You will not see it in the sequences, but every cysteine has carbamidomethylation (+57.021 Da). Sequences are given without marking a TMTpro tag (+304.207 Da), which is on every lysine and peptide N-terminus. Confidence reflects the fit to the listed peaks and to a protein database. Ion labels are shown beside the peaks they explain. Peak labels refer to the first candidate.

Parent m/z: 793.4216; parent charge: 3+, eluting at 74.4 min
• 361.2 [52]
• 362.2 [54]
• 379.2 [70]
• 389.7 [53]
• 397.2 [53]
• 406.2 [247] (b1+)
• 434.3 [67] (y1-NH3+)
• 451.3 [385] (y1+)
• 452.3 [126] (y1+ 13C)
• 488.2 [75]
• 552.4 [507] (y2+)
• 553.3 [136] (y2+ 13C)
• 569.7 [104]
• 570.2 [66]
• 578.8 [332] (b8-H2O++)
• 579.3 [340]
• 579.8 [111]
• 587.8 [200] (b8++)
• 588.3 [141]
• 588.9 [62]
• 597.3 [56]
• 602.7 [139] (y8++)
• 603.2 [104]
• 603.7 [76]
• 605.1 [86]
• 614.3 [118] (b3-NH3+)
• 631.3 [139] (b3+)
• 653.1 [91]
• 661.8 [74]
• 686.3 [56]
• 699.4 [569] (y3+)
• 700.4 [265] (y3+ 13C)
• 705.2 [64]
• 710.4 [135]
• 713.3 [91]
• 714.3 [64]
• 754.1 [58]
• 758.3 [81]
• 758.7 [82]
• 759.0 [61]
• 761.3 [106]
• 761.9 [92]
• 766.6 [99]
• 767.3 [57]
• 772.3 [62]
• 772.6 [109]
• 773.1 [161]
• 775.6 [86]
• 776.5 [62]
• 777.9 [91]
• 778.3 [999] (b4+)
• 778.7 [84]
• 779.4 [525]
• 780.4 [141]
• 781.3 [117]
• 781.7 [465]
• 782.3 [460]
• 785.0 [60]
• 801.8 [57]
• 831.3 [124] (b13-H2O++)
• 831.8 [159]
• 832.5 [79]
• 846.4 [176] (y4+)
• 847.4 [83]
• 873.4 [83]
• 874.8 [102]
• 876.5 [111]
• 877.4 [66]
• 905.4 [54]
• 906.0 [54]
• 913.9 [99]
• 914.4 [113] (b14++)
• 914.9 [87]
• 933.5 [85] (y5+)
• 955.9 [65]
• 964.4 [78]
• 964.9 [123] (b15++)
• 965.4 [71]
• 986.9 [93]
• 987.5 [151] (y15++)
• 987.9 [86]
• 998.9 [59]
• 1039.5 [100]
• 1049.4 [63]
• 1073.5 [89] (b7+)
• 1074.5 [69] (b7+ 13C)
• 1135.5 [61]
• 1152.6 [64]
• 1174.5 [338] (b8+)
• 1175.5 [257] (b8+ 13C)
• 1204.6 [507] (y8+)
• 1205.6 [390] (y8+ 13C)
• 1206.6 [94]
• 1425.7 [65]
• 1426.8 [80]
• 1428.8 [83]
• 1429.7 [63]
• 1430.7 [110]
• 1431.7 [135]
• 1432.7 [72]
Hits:
1. TPQM(+15.99)PPTTPSSSFFTK | 0.99
Mods: oxidation on M4
Elemental formula: C95[13C]14H170N20[15N]4O32S
Theoretical neutral mass: 2377.2485 Da
Precursor error: -2.3 ppm
Share of listed intensity explained: 47%
Bond coverage: 10 of 15
Protein's organism: Homo sapiens
Neutral mass: 2377.243 Da
Order not shown by the fragments: P2-Q3, P5-T7, P9-S11

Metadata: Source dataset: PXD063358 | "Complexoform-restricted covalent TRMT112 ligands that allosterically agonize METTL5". The sample comes from Homo sapiens. Sample details: strain: Ramos; material: cells; extract: streptavidin enrichment of probe-labelled proteins (protein-directed ABPP); method: TMT multiplex, MS3, Orbitrap; multiplexed conditions: DMSO or competitors FWG-1A, FWG-1B, FWG-2A, FWG-2B (50 µM, 3 h) followed by alkyne probes FWG-3A, FWG-3B, FWG-4A, FWG-4B (10 µM, 1 h); fraction: 09. Digested with trypsin. Fragmentation by CID. Expect fragment mass errors of up to 0.5 m/z.